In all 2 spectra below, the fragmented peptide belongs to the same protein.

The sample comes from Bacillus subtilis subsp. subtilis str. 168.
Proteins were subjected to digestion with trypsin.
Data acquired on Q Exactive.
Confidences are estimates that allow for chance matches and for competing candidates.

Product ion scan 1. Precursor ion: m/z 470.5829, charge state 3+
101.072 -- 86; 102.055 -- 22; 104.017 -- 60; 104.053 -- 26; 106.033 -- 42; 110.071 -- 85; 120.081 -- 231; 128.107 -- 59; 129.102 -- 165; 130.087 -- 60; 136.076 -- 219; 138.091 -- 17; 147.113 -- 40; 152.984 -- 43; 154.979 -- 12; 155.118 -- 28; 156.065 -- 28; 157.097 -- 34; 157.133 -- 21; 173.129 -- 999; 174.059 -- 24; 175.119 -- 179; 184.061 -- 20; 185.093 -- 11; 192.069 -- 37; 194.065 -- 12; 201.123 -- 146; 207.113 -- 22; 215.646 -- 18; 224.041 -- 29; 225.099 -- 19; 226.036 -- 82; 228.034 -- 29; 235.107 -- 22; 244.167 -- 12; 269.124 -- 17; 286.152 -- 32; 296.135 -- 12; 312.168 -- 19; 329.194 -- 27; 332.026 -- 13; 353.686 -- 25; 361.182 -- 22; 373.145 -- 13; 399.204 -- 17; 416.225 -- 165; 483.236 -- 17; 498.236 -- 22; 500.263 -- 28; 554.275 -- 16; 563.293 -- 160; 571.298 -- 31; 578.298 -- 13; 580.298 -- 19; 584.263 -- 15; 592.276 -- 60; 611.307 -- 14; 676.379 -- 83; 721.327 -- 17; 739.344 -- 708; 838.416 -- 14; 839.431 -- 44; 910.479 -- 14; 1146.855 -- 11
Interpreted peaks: 175.119 y1 +R, 329.194 y3 +GP, 416.225 y4 +S, 563.293 y5 +F, 676.379 y6 +L, 839.431 y7 +Y, 910.479 y8 +A, 500.263 b4, 571.298 b5 +A, 286.152 b5 2+, 312.168 y3-NH3, 399.204 y4-NH3, 483.236 b4-NH3, 554.275 b5-NH3, 296.135 int(SHA), 110.071 imm H, 120.081 imm F, 136.076 imm Y
Match: KFSHAYLFSGPR, high

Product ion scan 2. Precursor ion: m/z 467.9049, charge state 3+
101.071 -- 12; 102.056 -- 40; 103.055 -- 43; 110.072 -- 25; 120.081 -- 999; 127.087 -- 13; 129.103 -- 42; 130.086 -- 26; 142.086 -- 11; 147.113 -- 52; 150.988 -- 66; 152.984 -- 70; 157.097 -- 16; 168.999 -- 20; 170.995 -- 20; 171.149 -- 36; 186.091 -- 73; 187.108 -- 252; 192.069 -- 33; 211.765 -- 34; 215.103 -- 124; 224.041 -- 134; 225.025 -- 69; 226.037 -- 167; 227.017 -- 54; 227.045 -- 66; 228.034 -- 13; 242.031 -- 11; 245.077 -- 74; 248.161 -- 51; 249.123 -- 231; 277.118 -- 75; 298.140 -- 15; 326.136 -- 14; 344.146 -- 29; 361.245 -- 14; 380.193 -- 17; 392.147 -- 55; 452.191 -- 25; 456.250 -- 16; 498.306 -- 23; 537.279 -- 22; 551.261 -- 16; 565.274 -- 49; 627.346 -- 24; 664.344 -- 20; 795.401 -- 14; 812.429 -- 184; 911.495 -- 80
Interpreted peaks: 147.113 y1 +K, 248.161 y2 +T, 361.245 y3 +I, 498.306 y4 +H, 627.346 y5 +E, 812.429 y7 +GQ, 911.495 y8 +V, 456.250 y8 2+, 277.118 b2 +FE, 392.147 b3 +D, 129.103 y1-H2O, 130.086 y1-NH3, 795.401 y7-NH3, 249.123 a2, 157.097 int(VG), 187.108 int(DV-CO), 215.103 int(DV), 245.077 int(ED), 326.136 int(EDV-H2O), 344.146 int(EDV), 380.193 int(EHI), 452.191 int(GQEH), 101.071 imm Q, 102.056 imm E, 110.072 imm H, 120.081 imm F
Match: FEDVVGQEHITK, high

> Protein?
DNA polymerase III subunit tau (dnaX, P09122).

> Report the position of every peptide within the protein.
FEDVVGQEHITK (15-26), KFSHAYLFSGPR (36-47).

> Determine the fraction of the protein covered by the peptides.
Coverage = 24/563 residues = 4%.